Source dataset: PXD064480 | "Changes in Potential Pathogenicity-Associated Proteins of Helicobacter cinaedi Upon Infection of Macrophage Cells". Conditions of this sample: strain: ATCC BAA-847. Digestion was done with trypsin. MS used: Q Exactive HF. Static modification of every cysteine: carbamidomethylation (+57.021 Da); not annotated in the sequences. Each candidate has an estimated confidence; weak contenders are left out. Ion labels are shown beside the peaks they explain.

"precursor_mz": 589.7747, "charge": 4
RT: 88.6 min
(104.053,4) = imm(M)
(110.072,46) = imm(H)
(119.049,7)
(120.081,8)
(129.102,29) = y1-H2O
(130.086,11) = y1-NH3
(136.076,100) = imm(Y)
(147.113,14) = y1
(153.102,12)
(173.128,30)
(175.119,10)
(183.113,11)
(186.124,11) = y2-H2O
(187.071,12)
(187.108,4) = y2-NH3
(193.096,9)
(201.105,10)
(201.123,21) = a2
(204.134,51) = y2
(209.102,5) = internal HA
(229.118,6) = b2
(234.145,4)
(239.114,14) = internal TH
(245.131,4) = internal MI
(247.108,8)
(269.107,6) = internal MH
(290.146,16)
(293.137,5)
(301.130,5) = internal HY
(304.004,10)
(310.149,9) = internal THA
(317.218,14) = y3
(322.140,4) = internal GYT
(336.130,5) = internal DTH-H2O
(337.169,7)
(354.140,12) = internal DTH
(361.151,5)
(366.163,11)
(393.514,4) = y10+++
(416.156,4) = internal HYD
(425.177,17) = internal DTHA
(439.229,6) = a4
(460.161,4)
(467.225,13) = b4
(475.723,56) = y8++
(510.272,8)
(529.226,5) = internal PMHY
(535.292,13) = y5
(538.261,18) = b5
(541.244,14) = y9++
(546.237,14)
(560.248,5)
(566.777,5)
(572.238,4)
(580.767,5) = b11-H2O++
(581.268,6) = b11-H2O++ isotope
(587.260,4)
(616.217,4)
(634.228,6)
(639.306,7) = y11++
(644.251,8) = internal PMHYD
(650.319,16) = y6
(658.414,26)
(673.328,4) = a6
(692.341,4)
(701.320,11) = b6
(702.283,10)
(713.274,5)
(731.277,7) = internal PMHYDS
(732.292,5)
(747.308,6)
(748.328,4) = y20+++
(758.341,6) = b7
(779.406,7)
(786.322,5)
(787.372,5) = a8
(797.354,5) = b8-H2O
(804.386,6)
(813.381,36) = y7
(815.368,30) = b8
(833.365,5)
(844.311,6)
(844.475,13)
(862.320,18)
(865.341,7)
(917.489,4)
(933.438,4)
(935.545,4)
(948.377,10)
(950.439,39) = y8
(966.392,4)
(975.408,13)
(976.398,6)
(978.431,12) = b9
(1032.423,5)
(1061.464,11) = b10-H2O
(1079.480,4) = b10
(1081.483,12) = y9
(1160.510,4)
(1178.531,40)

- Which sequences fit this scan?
  LDTHAYGGYTVPMHYDSMIGK - confident

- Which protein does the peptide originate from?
  Biotin carboxylase (accC, A0AAI8QHF9), residues 373 to 393.

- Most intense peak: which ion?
  m/z 136.076 represents imm(Y), namely the immonium ion of tyrosine.

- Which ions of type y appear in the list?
  y1, y2, y3, y5, y6, y7, y8, y9, y10, y11 and y20.

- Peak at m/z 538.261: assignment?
  mz=538.261; ion=b5; description=the first 5 residues (LDTHA), charge 1+